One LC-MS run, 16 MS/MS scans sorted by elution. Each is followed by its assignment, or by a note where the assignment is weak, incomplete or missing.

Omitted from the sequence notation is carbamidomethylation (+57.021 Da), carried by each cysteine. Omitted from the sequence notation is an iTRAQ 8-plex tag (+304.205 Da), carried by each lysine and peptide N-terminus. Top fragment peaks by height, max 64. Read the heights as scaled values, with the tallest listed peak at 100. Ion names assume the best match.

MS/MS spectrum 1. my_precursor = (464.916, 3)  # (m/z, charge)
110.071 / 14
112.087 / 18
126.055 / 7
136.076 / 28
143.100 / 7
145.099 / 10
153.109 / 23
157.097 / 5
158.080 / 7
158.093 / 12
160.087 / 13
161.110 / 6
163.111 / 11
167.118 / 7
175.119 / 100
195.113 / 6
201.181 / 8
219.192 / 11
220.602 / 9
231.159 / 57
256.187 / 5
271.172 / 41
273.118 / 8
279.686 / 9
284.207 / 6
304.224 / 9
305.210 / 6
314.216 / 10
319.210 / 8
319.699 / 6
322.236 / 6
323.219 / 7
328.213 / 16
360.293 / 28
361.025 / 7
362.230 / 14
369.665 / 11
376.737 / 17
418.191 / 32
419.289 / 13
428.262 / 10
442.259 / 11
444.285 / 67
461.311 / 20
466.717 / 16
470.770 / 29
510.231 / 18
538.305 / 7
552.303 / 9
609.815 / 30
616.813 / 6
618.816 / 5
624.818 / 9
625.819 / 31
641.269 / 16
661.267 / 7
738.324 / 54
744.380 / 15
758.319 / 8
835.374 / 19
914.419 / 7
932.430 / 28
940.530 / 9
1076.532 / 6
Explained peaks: imm. R-NH3 (112.087); imm. Y (136.076); y1-NH3 (158.093); int PP-CO (167.118); y1 (175.119); int PP (195.113); b1++ (231.159); b2-NH3++ (271.172); y2-NH3 (273.118); b2++ (279.686); tag ion (305.210); b3-H2O++ (319.210); b3-NH3++ (319.699); b3++ (328.213); y6++ (369.665); b4++ (376.737); y7++ (418.191); b5++ (442.259); b1 (461.311); y8++ (466.717); b6++ (470.770); y4 (510.231); b7++ (552.303); b8++ (609.815); y5 (641.269); int PPMGYD (661.267); y6 (738.324); y7 (835.374); y8-H2O (914.419); y8 (932.430); b6 (940.530)
Match: RPPPMGYDR
Confidence: 0.99
Other candidates: none
Intensity explained: 62%
From protein: Putative RNA-binding protein 4 isoform X2 (C7M84_002401, A0A3R7MK72)
Observed mass: 1391.726 Da

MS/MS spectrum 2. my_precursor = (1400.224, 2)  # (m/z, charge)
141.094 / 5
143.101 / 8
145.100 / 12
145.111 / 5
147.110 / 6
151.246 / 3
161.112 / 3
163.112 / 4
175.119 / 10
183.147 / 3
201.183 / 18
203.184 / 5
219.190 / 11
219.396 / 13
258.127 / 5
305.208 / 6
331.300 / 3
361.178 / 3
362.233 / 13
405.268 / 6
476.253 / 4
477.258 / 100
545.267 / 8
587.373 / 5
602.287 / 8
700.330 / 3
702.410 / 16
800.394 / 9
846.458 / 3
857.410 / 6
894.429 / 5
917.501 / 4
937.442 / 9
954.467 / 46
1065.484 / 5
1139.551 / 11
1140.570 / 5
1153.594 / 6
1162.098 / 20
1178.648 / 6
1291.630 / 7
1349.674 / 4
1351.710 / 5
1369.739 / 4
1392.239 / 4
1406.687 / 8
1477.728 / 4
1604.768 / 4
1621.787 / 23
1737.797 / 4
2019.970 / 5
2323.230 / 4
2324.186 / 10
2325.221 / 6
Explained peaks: y1 (175.119); y3 (361.178); b1 (362.233); b2 (477.258); y5 (545.267); y6 (602.287); int DPGK (702.410); y8 (800.394); int PGKDGS (846.458); y9 (857.410); y10-NH3 (937.442); y10 (954.467); y11-NH3 (1065.484); y12 (1139.551); y22-NH3++ (1153.594); y22++ (1162.098); b6 (1178.648); y14 (1349.674); y15 (1406.687); y16 (1477.728); y18-NH3 (1604.768); y18 (1621.787); y22 (2323.230)
Match: GDPGKDGSAGPIGQPGPTGPSGER
Confidence: 0.99
Other candidates: none
Intensity explained: 64%
Observed mass: 2798.433 Da

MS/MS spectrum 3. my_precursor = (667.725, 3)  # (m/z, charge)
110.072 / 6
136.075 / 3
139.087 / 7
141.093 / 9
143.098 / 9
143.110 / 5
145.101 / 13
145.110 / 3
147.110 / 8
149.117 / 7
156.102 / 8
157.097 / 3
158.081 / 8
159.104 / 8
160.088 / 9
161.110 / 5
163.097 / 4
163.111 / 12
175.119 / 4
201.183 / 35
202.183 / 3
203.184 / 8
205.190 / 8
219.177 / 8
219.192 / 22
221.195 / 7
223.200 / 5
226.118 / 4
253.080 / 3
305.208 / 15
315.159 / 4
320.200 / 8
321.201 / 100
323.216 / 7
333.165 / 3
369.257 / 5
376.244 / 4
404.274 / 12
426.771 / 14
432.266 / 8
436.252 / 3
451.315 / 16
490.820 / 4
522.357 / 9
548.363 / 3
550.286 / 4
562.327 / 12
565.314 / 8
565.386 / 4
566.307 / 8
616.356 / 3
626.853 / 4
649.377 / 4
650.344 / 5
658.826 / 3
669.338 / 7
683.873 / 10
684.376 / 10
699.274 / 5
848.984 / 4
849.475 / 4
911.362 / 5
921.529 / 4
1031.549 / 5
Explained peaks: b1++ (369.257); b2++ (426.771); y1 (451.315); y2 (522.357); b5++ (562.327); y8-H2O++ (566.307); b6++ (626.853); b7++ (683.873); b7++ 13C (684.376)
Match: KDGVDENIAK
Confidence: 0.90
Other candidates: none
Intensity explained: 16%
From protein: Calnexin (C7M84_003679, A0A423UBJ2)
Observed mass: 2000.153 Da

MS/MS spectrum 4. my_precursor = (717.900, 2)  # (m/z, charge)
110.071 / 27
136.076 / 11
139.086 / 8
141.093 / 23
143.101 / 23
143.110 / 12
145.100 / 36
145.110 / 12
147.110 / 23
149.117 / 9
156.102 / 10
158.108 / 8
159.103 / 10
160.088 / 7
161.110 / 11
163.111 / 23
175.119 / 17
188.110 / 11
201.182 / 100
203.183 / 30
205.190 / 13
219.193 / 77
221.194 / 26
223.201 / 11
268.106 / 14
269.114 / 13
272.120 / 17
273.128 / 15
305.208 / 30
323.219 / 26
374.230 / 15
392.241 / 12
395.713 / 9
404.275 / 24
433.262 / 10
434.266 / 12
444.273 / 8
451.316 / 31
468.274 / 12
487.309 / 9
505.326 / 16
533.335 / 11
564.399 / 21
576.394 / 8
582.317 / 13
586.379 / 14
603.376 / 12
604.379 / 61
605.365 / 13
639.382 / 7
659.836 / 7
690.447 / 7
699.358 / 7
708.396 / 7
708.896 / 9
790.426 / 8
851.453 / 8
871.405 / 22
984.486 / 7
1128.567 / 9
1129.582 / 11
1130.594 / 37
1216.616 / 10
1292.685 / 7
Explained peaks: imm. Y (136.076); b1 (392.241); y1 (451.316); y2 (564.399); b4 (699.358); precursor-H2O++ (708.896); b6 (871.405); b7 (984.486)
Match: SSGYGDLK
Confidence: 0.90
Other candidates: none
Intensity explained: 11%
From protein: Aminopeptidase (C7M84_014558, A0A423ST31)
Observed mass: 1433.785 Da

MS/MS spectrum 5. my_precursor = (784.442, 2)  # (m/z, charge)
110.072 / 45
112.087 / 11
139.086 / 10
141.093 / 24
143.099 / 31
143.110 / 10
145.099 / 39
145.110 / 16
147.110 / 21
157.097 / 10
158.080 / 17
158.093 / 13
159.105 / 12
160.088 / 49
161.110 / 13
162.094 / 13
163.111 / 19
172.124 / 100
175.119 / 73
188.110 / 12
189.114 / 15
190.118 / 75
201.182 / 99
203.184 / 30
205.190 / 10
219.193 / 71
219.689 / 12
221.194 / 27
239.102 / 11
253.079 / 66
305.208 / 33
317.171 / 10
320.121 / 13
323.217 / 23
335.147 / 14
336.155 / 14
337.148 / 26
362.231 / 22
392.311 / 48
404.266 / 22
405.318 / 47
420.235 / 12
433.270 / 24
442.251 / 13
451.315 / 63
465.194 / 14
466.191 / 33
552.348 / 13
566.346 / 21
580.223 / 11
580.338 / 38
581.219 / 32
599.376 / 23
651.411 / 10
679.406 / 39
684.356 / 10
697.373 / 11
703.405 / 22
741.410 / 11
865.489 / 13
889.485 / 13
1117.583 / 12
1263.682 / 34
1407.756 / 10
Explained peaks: imm. H (110.072); b1 (362.231); b2 (433.270); y1 (451.315); a3 (552.348); y2 (566.346); b3 (580.338); a4 (651.411); b4 (679.406); y3 (703.405); b5 (865.489); y4 (889.485); b7 (1117.583)
Match: GAFVWHDK
Confidence: 0.99
Other candidates: none
Intensity explained: 20%
From protein: carbonyl reductase (NADPH) (C7M84_003199, A0A3R7PVB2)
Observed mass: 1566.869 Da

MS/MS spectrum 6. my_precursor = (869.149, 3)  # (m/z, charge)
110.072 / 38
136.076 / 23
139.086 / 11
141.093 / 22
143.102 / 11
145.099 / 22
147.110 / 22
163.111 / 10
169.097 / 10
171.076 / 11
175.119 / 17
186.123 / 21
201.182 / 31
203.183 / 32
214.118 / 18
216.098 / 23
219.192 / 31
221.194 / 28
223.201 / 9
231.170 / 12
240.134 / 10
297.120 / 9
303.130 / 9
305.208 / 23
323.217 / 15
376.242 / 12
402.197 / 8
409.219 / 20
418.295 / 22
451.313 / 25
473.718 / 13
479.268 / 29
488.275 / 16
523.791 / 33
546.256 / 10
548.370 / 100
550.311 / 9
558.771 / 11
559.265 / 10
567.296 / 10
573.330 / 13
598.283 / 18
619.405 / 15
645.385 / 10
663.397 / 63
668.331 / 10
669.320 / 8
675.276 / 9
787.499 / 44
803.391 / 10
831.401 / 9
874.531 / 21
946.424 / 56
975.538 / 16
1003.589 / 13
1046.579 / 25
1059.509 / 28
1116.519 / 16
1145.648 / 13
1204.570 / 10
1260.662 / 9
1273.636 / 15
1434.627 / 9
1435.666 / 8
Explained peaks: int GSA (216.098); int PAA (240.134); y1 (451.313); y2 (548.370); b3 (550.311); y3 (619.405); b4-H2O (645.385); b4 (663.397); y5 (787.499); y6 (874.531); b8 (975.538); y7 (1003.589); b9 (1046.579); b10 (1145.648); b11 (1260.662)
Match: SGTLPGSAAVDAGTLESPAAPK
Confidence: 0.99
Other candidates: none
Intensity explained: 32%
From protein: Leucine-rich repeat and immunoglobulin-like domain containing-NOGO receptor-interacting protein 4 (C7M84_016665, A0A423SMJ0)
Observed mass: 2604.425 Da

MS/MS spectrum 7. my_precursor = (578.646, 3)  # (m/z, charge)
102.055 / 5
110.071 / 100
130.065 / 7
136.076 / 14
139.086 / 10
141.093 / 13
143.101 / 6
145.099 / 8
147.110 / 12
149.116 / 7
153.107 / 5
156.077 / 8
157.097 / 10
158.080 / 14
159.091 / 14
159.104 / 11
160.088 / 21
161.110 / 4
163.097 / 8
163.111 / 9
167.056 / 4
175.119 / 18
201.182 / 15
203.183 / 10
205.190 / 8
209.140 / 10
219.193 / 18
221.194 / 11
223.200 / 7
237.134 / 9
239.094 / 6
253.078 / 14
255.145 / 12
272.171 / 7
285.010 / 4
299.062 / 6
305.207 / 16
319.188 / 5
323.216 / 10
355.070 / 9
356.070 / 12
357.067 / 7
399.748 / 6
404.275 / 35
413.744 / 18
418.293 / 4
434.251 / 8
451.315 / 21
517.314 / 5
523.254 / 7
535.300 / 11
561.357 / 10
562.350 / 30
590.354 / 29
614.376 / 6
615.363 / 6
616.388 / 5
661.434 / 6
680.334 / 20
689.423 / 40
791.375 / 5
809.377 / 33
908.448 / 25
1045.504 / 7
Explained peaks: imm. E (102.055); imm. H (110.071); imm. Y (136.076); imm. W (159.091); y1 (175.119); int VH-CO (209.140); int VH (237.134); y2-NH3 (255.145); y2 (272.171); b1 (404.275); b4++ (413.744); y9++ (523.254); b2 (590.354); a3 (661.434); y6 (680.334); b3 (689.423); y7-H2O (791.375); y7 (809.377); y8 (908.448); y9 (1045.504)
Match: VWVHVEGYSTPR
Confidence: 0.99
Other candidates: none
Intensity explained: 49%
From protein: GH5 family protein GH5E (C7M84_015683, A0A423SQ44)
Observed mass: 1732.916 Da

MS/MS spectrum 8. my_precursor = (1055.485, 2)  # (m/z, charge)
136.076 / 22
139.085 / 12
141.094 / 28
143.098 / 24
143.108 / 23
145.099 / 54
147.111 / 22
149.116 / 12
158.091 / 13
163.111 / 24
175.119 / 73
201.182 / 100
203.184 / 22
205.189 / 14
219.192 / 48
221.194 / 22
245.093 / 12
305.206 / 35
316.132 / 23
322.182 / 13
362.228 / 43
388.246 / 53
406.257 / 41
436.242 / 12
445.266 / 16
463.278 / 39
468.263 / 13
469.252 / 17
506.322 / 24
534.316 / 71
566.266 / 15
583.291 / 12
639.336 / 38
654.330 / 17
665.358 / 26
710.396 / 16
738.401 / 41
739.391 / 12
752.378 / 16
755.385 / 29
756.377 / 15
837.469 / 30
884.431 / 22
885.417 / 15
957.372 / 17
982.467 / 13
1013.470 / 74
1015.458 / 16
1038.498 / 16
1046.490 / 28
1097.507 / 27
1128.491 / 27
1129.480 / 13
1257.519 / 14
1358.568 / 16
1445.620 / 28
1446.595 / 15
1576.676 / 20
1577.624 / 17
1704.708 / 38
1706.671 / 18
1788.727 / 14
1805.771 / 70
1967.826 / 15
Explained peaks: y1-NH3 (158.091); y1 (175.119); y2 (322.182); b1 (406.257); b2-H2O (445.266); b2 (463.278); y3 (469.252); a3 (506.322); b3 (534.316); y4-NH3 (566.266); y4 (583.291); y5 (654.330); b4 (665.358); b5 (752.378); y6 (755.385); y7 (884.431); b7 (982.467); y8 (1013.470); precursor-H2O++ (1046.490); b8 (1097.507); y9 (1128.491); y10 (1257.519); y11 (1358.568); y12 (1445.620); y13 (1576.676); y15 (1704.708)
Match: TGAMSTEDEETANFFR
Confidence: 0.99
Other candidates: none
Intensity explained: 42%
From protein: phospholipase D (C7M84_008512, A0A3R7PIK3)
Observed mass: 2108.955 Da

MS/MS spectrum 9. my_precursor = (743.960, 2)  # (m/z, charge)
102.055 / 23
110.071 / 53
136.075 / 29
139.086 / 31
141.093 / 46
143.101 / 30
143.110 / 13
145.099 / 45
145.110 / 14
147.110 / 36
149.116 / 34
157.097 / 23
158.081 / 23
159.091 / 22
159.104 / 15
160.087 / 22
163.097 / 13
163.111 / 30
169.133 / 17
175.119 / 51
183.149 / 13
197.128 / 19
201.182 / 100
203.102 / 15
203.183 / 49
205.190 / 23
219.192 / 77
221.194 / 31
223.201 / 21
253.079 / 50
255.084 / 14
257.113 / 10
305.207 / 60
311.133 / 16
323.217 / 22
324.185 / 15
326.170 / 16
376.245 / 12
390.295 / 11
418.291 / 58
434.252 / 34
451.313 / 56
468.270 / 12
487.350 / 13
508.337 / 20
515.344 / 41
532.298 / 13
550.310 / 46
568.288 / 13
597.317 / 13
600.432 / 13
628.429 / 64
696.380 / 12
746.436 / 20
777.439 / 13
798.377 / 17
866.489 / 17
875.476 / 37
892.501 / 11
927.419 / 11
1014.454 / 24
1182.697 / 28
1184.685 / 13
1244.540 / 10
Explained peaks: imm. E (102.055); b1 (434.252); y1 (451.313); y2 (508.337); b4-H2O (777.439); b5 (866.489)
Match: EFTLALGK
Confidence: 0.70
Other candidates: GRGRQVIAVAR, probability 0.05
More than one sequence is compatible with the scan.
Observed mass: 1485.905 Da

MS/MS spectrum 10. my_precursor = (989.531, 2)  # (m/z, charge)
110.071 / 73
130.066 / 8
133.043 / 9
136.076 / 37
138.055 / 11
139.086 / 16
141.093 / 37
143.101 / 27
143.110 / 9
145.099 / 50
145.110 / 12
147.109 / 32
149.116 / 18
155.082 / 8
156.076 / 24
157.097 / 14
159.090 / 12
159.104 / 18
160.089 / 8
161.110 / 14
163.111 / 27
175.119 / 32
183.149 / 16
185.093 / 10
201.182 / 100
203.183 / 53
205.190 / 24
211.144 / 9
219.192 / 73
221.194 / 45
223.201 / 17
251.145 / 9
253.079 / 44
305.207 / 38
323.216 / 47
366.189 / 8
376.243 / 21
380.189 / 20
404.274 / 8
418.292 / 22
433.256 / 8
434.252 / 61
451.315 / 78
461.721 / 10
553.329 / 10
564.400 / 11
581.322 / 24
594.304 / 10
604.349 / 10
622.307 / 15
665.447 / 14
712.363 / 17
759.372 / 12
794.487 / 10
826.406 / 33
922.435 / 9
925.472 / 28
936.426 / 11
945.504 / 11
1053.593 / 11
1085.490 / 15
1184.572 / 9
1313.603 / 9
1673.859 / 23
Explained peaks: imm. C(cam) (133.043); b1 (434.252); y1 (451.315); a2 (553.329); y2 (564.400); b2 (581.322); y3 (665.447); b3 (712.363); y4 (794.487); b4 (826.406); b5 (925.472); y6 (1053.593); b6 (1085.490); b7 (1184.572); b8 (1313.603)
Match: EFMNVCVETLK
Confidence: 0.99
Other candidates: none
Intensity explained: 22%
From protein: E3 ubiquitin-protein ligase UBR4-like (C7M84_006443, A0A3R7M7G8)
Observed mass: 1977.047 Da

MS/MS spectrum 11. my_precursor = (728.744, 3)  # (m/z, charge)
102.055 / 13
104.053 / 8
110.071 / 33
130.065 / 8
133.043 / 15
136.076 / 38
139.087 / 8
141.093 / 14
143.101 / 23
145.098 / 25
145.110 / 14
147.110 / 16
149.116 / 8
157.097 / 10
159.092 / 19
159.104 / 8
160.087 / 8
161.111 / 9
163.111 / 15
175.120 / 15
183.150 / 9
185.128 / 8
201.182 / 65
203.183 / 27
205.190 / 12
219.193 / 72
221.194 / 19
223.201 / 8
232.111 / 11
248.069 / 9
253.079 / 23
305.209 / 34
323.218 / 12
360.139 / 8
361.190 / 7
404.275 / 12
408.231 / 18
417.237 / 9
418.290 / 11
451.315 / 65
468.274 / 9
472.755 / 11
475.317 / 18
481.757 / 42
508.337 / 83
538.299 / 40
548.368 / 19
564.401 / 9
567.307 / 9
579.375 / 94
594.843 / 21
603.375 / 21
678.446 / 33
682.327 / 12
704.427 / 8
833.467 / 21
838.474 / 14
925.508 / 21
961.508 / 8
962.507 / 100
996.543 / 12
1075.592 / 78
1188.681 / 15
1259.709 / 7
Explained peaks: imm. E (102.055); imm. C(cam) (133.043); int IA (185.128); int SC (248.069); int TEE (360.139); y1 (451.315); b2 (475.317); y2 (508.337); y3 (579.375); b3 (603.375); y4 (678.446); b4 (704.427); b5 (833.467); y5 (838.474); y6 (925.508); b6 (962.507); y7 (996.543); b7 (1075.592); b8 (1188.681); b9 (1259.709)
Match: GIQTEEIIASCVAGK
Confidence: 0.99
Other candidates: none
Intensity explained: 44%
Observed mass: 2183.210 Da

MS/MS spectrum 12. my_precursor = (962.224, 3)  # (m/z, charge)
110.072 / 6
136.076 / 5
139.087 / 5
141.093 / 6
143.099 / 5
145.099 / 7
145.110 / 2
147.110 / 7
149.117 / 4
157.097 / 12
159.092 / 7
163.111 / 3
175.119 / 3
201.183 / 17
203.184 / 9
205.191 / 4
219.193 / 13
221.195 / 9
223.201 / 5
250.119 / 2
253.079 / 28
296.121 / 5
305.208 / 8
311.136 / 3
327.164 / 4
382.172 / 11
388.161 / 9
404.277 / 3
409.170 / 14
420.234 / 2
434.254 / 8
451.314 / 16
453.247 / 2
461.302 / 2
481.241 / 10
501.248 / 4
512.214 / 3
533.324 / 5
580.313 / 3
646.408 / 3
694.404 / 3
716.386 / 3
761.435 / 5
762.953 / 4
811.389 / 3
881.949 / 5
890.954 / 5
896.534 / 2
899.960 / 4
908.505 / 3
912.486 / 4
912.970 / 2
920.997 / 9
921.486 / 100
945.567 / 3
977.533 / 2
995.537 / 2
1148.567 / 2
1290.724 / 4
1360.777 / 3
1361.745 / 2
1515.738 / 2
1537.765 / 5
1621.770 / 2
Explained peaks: b1 (434.254); y1 (451.314); b2 (533.324); b3 (646.408); b4 (761.435); b8++ (762.953); b11++ (896.534); b5 (908.505); y12++ (945.567); b6-H2O (977.533); b6 (995.537); y10 (1360.777)
Match: EVIDFSPKPAVLAEEAEK
Confidence: 0.90
Other candidates: none
Intensity explained: 13%
Observed mass: 2883.650 Da

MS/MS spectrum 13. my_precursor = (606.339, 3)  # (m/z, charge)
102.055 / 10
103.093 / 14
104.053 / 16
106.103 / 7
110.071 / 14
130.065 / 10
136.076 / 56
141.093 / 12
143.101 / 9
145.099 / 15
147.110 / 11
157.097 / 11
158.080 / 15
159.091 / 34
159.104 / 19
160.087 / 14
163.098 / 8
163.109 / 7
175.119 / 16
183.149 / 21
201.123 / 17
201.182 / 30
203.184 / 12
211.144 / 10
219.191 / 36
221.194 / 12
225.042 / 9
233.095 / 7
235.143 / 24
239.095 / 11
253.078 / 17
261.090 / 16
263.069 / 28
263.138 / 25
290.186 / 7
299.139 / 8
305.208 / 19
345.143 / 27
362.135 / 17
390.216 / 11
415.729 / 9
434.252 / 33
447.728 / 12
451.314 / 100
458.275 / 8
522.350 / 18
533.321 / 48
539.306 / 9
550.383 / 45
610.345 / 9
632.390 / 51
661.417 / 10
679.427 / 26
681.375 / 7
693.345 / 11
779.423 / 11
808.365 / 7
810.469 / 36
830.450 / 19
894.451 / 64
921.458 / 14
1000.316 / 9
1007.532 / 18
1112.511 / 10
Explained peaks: imm. E (102.055); imm. M (104.053); tag ion (305.208); int VM(+15.99)D (362.135); b1 (434.252); y1 (451.314); b2 (533.321); y2 (550.383); b3 (632.390); y3-H2O (661.417); y3 (679.427); b4 (779.423); y4 (810.469); b5-CH4SO (830.450); b5 (894.451); b6 (1007.532)
Match: EVVM(+15.99)DIMEVK
Confidence: 0.99
Other candidates: none
Intensity explained: 42%
Observed mass: 1815.995 Da

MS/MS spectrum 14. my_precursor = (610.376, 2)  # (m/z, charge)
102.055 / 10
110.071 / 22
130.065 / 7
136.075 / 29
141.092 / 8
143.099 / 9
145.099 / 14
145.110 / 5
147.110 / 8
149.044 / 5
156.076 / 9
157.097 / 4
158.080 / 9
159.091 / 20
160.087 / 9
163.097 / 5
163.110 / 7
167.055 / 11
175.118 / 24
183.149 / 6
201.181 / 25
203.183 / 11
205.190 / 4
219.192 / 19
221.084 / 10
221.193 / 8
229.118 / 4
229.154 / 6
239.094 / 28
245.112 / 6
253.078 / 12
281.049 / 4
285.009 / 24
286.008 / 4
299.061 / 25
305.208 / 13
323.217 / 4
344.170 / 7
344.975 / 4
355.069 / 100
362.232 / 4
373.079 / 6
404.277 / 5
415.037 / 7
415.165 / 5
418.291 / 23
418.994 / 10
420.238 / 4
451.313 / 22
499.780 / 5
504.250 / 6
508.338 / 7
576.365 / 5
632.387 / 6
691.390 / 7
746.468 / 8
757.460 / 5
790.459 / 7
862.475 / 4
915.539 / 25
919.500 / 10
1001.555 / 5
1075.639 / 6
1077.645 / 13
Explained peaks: imm. W (159.091); y1 (175.118); y2-NH3 (344.170); b1 (362.232); b3 (576.365); b5 (746.468)
Match: GTLLGIWR
Confidence: 0.90
Other candidates: none
Intensity explained: 9%
From protein: Major facilitator superfamily domain-containing protein 10 (C7M84_024006, A0A423U2E9)
Observed mass: 1218.737 Da

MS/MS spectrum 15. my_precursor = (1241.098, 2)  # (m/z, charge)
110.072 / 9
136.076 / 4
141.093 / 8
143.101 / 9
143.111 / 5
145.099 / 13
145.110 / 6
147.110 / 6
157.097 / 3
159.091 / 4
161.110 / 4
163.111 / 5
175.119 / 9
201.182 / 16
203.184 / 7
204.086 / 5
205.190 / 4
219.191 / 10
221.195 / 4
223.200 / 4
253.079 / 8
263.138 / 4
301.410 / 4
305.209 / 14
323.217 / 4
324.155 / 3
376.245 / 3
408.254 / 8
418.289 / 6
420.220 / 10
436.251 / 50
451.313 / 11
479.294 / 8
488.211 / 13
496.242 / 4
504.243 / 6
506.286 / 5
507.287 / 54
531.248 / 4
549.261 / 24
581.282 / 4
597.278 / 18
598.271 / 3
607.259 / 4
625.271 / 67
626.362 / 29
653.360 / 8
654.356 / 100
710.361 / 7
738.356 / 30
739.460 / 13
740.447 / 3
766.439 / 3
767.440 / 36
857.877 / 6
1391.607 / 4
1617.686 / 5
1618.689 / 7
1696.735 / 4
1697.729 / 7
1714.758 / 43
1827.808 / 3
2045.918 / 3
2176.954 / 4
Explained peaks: imm. Y (136.076); y1 (175.119); tag ion (305.209); int PPE (324.155); a1 (408.254); y4 (420.220); b1 (436.251); a2 (479.294); b2 (507.287); y5-H2O (531.248); y5 (549.261); a3 (626.362); b3 (654.356); b4 (767.440); y16++ (857.877); y13 (1391.607); y15 (1617.686); y15 13C (1618.689); y16-H2O (1696.735); y16-NH3 (1697.729); y16 (1714.758); y17 (1827.808); y19 (2045.918)
Match: MAFIPPEATYSFSADETGSR
Confidence: 0.90
Other candidates: none
Intensity explained: 55%
From protein: Serine aminopeptidase S33 domain-containing protein (C7M84_023775, A0A423U2U2)
Observed mass: 2480.181 Da

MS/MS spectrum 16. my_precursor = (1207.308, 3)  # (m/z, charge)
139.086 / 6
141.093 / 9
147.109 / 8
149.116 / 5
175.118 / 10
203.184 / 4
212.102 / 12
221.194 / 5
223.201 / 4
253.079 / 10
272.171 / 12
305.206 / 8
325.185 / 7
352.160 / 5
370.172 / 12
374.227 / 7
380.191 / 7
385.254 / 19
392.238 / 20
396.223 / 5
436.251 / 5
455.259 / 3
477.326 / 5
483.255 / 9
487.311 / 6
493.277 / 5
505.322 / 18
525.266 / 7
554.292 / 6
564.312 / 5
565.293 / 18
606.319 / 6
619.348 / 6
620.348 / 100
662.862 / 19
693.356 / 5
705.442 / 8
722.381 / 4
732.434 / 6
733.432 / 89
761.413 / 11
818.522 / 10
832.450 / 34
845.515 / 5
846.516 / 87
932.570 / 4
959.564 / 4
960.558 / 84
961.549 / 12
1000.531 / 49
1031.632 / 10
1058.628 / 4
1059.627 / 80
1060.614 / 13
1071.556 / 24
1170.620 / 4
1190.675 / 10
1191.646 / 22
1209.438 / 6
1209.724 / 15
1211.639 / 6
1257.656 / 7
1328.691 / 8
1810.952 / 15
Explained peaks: y1 (175.118); y2 (272.171); int PNL (325.185); int PGSQ (370.172); int PAPN (380.191); y3 (385.254); int APNL (396.223); b1 (436.251); y4-NH3 (483.255); int PAPNL (493.277); int PNLAE (525.266); y5-NH3 (554.292); int PAPNLA (564.312); b2 (565.293); b4 (761.413); b5 (832.450); b7 (1000.531); y10 (1071.556); y11 (1170.620); b9 (1211.639); y12 (1257.656); y13 (1328.691); y18 (1810.952)
Match: MEPVAPAPNLAEVSVPGSQIASVAPNAFADLPR
Confidence: 0.90
Other candidates: none
Intensity explained: 27%
From protein: Putative chondroadherin-like protein (C7M84_004348, A0A423TKQ5)
Observed mass: 3618.902 Da

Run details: Organism: Penaeus vannamei. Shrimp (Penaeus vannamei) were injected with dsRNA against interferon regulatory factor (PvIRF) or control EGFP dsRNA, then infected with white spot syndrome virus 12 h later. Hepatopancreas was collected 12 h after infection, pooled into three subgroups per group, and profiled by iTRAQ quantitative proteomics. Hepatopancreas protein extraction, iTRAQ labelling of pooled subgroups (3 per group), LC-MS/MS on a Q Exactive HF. Sample conditions: material: hepatopancreas; treatment: white spot syndrome virus infection; time: 12 h post infection. Proteins were cut into peptides with trypsin. The experiment used Q Exactive HF as its mass spectrometer.